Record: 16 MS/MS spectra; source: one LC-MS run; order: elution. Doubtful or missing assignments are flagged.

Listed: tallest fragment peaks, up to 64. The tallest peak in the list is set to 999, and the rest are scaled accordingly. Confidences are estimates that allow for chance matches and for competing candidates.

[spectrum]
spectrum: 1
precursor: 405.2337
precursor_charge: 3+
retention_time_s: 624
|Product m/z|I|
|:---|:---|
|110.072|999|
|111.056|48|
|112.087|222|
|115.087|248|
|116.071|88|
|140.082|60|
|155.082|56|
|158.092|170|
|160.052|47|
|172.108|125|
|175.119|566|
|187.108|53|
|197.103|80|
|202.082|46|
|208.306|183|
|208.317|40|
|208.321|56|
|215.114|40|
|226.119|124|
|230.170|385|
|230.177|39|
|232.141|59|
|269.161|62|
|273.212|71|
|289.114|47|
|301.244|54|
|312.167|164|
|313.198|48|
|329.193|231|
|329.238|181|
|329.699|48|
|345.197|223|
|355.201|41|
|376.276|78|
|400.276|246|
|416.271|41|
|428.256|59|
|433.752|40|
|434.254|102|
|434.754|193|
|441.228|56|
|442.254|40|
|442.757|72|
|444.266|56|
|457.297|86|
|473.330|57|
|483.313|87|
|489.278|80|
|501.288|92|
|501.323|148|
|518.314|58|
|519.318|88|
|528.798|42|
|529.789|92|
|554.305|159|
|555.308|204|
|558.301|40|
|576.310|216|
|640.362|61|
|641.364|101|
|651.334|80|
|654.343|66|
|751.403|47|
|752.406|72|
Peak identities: 175.119: y1 +R, 489.278: y4 +SNI, 576.310: y5 +S, 329.238: b1 +[+229.1629]-V, 400.276: b2 +A, 501.323: b3 +T, 158.092: y1-NH3, 558.301: y5-H2O, 483.313: b3-H2O, 301.244: a1, 473.330: a3, 289.114: int(SSN), 110.072: imm(H), 112.087: imm(R-NH3), 230.170: cleaved tag
Interpretation: [+229.1629]-VATHSSNIR
Confidence: 85%
Formula: C48[13C]4H89N16[15N]O16
From protein: MAP7 domain-containing protein 3 (MAP7D3, Q8IWC1)
Protein positions: 43-51

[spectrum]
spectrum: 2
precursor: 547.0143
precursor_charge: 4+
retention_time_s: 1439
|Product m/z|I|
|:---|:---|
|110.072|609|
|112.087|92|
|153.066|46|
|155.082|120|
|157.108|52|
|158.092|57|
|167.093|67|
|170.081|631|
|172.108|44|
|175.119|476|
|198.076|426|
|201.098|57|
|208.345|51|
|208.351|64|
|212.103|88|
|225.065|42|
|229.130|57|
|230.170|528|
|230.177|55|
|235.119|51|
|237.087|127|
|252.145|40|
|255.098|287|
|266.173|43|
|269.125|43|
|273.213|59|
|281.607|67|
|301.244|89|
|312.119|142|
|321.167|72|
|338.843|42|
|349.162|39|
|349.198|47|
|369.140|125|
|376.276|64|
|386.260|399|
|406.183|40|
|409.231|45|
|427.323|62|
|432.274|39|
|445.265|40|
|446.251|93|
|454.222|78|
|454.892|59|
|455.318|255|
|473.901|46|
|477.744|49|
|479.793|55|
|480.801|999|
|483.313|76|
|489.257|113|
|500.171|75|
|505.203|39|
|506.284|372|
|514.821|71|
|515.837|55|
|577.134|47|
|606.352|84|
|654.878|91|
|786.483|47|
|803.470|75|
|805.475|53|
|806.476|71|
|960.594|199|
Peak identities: nothing assigned
Interpretation: no reliable match

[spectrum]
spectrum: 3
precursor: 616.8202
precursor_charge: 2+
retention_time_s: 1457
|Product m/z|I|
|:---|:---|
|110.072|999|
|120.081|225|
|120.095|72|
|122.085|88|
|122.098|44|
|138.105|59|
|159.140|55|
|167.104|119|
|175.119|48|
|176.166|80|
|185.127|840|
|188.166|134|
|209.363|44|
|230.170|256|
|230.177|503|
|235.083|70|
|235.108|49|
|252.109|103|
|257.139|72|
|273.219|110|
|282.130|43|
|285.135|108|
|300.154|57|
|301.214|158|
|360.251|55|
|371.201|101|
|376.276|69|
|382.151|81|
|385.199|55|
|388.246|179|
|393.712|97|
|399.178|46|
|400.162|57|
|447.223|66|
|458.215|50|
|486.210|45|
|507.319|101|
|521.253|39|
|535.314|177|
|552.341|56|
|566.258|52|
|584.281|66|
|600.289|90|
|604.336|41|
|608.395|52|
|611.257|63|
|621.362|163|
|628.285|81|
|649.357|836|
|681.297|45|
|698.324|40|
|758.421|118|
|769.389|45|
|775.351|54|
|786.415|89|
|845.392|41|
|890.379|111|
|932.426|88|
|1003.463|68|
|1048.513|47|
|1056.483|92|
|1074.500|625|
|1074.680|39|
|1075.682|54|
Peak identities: nothing assigned
Interpretation: no peptide assigned

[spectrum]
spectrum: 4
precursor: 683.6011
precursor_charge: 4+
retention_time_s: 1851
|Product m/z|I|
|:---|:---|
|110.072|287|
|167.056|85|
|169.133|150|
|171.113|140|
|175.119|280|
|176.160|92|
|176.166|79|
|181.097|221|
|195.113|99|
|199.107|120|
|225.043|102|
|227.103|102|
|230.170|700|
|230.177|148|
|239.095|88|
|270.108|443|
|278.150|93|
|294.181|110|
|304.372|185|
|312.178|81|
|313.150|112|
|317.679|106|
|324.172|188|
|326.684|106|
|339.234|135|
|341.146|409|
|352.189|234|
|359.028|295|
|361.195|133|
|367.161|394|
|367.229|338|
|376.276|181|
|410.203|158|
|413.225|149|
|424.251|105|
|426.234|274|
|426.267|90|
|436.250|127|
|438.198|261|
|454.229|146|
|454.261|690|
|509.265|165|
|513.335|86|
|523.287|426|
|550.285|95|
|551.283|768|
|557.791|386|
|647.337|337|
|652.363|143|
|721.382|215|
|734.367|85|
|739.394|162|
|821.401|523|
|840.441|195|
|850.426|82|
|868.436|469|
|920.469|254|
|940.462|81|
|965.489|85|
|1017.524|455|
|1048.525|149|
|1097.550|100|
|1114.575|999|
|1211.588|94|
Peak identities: nothing assigned
Interpretation: unassigned

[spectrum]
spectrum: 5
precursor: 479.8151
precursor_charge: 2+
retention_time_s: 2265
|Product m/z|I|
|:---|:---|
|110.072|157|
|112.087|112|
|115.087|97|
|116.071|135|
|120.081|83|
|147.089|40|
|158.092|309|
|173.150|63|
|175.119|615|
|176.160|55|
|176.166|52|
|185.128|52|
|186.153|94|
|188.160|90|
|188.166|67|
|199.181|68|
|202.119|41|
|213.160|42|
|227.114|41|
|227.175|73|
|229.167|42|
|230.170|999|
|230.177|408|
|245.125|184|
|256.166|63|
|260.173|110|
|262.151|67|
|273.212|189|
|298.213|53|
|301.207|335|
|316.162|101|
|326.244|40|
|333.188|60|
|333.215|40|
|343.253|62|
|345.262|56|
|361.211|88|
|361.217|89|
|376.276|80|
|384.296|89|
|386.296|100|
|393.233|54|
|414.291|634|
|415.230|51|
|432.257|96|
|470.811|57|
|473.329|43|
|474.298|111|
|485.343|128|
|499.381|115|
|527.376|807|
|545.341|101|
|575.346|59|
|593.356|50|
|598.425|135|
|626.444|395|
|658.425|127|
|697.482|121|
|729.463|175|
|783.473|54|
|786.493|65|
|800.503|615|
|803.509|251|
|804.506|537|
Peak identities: 175.119: y1 +R, 262.151: y2 +S, 333.188: y3 +A, 432.257: y4 +V, 545.341: y5 +I, 658.425: y6 +L, 301.207: b1 +[+229.1629]-A, 414.291: b2 +L, 527.376: b3 +I, 626.444: b4 +V, 697.482: b5 +A, 158.092: y1-NH3, 245.125: y2-NH3, 316.162: y3-NH3, 415.230: y4-NH3, 273.212: a1, 386.296: a2, 499.381: a3, 470.811: p-H2O++, 199.181: int(LI-CO), 213.160: int(IV), 227.175: int(LI), 326.244: int(LIV), 112.087: imm(R-NH3), 230.170: cleaved tag
Interpretation: [+229.1629]-ALIVASR
Confidence: 90%
Formula: C40[13C]4H80N11[15N]O11
From protein: Snurportin-1 (SNUPN, O95149)
Protein positions: 130-136

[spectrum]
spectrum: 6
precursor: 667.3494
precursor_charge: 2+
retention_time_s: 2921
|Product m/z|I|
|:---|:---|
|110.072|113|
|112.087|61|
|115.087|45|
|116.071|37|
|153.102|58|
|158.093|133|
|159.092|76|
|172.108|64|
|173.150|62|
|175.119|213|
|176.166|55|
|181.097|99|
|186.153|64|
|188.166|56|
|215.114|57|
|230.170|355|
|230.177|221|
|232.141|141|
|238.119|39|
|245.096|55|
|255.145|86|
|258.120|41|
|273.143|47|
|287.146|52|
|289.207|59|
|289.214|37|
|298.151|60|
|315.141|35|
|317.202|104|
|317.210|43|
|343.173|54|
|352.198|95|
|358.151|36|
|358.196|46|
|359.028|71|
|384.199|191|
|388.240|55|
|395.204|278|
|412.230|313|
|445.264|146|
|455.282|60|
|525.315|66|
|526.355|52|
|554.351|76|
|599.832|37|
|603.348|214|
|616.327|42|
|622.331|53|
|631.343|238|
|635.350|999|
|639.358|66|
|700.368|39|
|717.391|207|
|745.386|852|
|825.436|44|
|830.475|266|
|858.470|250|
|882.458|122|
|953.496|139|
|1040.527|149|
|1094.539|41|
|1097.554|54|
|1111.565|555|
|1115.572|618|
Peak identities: nothing assigned
Interpretation: not identified

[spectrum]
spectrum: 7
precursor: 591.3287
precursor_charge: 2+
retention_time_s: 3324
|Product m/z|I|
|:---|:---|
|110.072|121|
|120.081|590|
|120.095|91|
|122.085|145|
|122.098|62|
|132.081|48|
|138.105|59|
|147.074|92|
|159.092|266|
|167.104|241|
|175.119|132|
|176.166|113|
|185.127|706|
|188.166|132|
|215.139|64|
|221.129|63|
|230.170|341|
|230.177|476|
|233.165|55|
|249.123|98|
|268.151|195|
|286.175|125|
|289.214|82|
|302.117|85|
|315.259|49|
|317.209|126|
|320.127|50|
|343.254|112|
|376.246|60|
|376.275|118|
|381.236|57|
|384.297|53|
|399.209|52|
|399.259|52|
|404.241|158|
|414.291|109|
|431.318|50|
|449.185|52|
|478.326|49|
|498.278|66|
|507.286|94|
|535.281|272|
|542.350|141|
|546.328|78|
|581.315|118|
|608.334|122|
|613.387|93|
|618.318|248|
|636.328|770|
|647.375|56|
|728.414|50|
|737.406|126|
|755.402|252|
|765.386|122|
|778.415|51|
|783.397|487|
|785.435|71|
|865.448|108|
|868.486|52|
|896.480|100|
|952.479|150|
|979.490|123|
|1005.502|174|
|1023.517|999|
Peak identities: nothing assigned
Interpretation: no confident match

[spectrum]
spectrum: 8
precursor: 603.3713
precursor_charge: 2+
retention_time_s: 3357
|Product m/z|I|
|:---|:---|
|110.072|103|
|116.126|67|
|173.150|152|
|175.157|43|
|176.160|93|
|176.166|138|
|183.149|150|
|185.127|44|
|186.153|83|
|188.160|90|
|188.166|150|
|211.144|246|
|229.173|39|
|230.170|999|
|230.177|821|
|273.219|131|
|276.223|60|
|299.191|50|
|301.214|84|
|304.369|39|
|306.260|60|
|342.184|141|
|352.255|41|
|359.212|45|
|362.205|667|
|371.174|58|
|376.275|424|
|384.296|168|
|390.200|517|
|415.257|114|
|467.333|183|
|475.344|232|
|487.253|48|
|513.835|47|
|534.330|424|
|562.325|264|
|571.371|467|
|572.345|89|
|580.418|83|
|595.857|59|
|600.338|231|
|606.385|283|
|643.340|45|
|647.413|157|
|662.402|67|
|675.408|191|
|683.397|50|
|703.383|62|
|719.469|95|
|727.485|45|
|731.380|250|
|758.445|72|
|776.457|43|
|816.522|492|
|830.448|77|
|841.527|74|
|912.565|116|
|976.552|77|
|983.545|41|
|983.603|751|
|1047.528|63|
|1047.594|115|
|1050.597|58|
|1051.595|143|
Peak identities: nothing assigned
Interpretation: no confident match

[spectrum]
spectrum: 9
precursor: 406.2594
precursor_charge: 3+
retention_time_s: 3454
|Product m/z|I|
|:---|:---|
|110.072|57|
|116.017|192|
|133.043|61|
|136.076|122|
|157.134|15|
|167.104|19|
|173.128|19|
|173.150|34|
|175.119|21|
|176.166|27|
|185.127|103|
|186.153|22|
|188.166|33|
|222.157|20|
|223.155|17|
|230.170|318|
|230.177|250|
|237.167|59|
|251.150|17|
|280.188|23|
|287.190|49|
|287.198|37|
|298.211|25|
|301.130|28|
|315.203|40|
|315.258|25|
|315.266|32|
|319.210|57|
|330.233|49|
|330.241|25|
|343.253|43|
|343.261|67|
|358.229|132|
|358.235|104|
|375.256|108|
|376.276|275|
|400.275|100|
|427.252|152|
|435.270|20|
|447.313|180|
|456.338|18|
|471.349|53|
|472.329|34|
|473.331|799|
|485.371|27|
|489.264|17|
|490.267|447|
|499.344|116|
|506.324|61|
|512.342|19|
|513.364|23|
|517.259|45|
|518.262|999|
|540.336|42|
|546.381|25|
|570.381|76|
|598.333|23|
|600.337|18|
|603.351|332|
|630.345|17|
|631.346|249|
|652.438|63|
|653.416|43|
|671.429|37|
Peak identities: nothing assigned
Interpretation: none found

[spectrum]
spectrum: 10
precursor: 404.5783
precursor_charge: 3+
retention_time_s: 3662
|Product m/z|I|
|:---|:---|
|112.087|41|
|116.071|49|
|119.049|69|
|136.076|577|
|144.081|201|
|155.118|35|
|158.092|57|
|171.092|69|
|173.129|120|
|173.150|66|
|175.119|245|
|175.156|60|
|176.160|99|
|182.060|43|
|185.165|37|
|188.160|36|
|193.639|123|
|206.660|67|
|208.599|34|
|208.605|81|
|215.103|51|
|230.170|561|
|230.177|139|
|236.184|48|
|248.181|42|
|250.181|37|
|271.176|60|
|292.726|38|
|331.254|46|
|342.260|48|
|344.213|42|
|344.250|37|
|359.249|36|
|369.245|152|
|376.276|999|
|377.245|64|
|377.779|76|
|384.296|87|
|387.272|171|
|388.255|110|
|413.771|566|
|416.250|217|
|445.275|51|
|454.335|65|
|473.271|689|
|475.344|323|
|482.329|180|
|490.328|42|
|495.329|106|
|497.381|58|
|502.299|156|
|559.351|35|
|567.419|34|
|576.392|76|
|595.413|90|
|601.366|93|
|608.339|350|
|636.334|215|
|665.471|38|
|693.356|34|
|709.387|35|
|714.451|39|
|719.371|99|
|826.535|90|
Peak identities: nothing assigned
Interpretation: none found
Part of the spectrum fits: [+229.1629]-RLIVDVIR [z=3] - 175.119: y1, 387.272: y3, 502.299: y4, 601.366: y5, 714.451: y6, 826.535: b5

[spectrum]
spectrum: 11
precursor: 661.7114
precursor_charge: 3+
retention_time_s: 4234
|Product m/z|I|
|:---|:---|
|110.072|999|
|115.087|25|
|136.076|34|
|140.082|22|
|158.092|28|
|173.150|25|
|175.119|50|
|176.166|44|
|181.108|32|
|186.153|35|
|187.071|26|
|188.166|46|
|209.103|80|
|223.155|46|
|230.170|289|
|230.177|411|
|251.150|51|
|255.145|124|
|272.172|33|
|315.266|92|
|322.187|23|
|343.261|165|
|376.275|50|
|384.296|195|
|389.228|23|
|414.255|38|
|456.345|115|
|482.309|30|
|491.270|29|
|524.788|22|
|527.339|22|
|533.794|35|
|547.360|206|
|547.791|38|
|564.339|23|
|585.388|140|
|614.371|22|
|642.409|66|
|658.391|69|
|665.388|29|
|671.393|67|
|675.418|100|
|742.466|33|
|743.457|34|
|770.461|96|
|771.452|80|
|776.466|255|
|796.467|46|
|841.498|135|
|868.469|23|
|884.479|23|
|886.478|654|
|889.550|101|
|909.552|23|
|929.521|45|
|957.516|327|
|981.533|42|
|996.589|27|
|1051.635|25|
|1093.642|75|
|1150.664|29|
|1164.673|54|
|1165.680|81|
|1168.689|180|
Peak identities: nothing assigned
Interpretation: no confident match

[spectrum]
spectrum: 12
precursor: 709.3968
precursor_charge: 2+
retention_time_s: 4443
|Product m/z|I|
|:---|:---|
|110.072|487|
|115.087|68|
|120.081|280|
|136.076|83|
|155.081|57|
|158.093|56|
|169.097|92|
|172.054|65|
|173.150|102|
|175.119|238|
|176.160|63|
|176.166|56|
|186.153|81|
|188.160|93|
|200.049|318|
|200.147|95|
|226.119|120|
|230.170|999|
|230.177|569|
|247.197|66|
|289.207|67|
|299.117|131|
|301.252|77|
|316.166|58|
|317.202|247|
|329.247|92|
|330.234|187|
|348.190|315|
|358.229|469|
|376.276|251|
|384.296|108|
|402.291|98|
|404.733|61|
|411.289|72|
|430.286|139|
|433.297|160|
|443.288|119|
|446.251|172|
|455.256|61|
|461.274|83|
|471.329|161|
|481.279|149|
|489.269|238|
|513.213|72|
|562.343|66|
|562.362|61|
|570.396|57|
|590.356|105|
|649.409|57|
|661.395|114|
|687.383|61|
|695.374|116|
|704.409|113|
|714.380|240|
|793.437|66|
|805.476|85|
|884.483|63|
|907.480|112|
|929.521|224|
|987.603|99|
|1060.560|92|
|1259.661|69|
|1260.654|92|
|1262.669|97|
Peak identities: 175.119: y1 +R, 704.409: y6, 929.521: y8 +PQ, 1060.560: y9 +M, 358.229: b1 +[+229.1629]-Q, 489.269: b2 +M, 714.380: b4 +PQ, 158.093: y1-NH3, 687.383: y6-NH3, 330.234: a1, 461.274: a2, 316.166: int(PAF), 120.081: imm(F), 230.170: cleaved tag
Interpretation: [+229.1629]-QMPQPAFTLR
Confidence: 60%

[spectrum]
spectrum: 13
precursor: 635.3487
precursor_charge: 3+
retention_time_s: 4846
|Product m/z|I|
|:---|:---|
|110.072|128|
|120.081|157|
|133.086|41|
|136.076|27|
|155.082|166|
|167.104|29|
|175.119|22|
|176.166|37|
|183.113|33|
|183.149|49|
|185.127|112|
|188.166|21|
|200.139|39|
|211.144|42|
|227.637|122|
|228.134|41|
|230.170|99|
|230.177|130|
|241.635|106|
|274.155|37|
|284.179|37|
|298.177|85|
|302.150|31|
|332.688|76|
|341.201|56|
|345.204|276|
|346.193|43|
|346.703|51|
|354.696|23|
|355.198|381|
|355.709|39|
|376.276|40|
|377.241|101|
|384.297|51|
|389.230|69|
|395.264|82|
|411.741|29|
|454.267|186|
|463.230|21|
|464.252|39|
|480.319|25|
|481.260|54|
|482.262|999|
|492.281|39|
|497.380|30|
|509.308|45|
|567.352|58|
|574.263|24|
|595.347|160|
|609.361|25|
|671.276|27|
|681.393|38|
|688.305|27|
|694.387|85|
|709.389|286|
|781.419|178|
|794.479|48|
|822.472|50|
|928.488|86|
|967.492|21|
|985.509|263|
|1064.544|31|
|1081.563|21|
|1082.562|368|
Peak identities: nothing assigned
Interpretation: no peptide assigned

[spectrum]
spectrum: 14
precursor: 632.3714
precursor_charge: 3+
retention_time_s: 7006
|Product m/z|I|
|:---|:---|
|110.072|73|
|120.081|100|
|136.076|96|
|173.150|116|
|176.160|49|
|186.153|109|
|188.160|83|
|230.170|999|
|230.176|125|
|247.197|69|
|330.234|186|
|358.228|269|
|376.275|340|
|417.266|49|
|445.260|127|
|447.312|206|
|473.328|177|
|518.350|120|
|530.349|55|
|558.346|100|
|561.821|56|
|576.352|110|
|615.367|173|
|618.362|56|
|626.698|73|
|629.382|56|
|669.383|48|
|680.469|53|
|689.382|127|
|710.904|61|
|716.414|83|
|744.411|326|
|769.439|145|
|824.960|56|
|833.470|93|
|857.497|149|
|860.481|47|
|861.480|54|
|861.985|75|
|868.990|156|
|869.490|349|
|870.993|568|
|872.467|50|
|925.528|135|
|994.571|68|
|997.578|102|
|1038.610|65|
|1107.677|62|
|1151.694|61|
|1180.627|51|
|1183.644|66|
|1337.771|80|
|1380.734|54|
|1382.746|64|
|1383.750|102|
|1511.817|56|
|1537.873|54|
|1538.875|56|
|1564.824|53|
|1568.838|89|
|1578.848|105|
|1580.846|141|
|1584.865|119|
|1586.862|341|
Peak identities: nothing assigned
Interpretation: none found

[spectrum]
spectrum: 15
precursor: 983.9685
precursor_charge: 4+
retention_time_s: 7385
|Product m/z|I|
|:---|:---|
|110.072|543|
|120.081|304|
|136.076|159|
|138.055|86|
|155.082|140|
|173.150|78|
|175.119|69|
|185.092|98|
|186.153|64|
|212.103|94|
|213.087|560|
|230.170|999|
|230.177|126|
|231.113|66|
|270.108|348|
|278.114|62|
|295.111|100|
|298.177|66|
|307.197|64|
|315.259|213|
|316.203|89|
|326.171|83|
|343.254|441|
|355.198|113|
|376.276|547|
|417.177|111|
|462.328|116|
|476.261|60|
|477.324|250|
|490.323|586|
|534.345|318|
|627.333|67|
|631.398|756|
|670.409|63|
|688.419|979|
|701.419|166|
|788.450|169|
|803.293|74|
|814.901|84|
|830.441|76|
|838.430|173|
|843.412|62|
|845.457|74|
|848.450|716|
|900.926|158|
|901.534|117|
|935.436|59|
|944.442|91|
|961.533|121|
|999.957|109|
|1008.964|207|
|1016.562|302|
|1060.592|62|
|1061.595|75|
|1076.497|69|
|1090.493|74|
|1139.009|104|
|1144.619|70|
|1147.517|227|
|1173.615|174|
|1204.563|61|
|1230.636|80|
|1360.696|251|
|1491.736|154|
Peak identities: nothing assigned
Interpretation: unknown

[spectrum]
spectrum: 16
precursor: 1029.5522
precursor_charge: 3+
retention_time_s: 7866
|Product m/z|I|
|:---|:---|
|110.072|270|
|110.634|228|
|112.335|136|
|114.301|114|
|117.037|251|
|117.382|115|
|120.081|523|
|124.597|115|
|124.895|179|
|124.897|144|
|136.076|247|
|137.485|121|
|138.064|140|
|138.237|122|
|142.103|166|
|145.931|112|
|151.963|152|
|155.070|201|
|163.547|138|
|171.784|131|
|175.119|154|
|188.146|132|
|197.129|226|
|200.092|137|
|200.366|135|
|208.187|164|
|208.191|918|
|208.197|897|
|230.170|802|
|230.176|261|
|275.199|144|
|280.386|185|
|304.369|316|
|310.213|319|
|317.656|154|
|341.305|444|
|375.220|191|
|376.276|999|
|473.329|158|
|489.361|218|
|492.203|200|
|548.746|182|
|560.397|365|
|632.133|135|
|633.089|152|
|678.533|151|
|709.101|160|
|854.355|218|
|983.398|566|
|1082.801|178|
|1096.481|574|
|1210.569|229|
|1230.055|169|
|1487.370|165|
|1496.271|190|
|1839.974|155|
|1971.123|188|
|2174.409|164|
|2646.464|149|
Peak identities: nothing assigned
Interpretation: unassigned

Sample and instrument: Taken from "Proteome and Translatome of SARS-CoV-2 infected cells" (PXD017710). Taxon: Homo sapiens. Methanol/chloroform precipitation, urea lysis, LysC/trypsin digestion, C18 SepPak desalting, TMT labelling, pooling, high-pH reversed-phase fractionation (8 fractions); Q Exactive HF. Experimental condition: run type: fraction series; material: cells; fraction: 7. Peptides were produced with trypsin as the protease. Fragmentation by HCD; spectra measured on Q Exactive HF.